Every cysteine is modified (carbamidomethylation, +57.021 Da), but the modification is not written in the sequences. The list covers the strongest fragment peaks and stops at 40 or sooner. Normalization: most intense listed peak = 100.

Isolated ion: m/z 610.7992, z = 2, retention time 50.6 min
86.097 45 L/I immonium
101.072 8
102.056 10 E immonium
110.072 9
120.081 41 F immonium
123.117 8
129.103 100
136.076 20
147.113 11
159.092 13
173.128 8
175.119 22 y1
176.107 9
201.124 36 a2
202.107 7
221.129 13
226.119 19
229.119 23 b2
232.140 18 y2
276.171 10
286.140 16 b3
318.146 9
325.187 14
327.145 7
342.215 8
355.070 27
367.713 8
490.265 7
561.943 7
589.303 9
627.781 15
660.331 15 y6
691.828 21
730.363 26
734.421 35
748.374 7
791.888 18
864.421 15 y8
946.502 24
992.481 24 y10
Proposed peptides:
- VEGAGFAELDGR (0.99)
Modified residues: none; Formula: C52H81N15O19; Calculated monoisotopic mass: 1219.5833 Da; Mass error: +0.4 ppm; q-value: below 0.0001; Source protein: Uncharacterized protein (Esi_0206_0057, D8LI99); Protein positions: 210-221; Observed mass: 1219.584 Da

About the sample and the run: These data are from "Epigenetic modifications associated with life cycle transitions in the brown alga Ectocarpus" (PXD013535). Taxon: Ectocarpus siliculosus. Sample details: strain: Ec32; material: histones from isolated nuclei; extract: acid-extracted histones, SDS-PAGE gel band, protease digest. Digested with trypsin. Acquisition details: instrument Q Exactive HF-X, fragmentation HCD.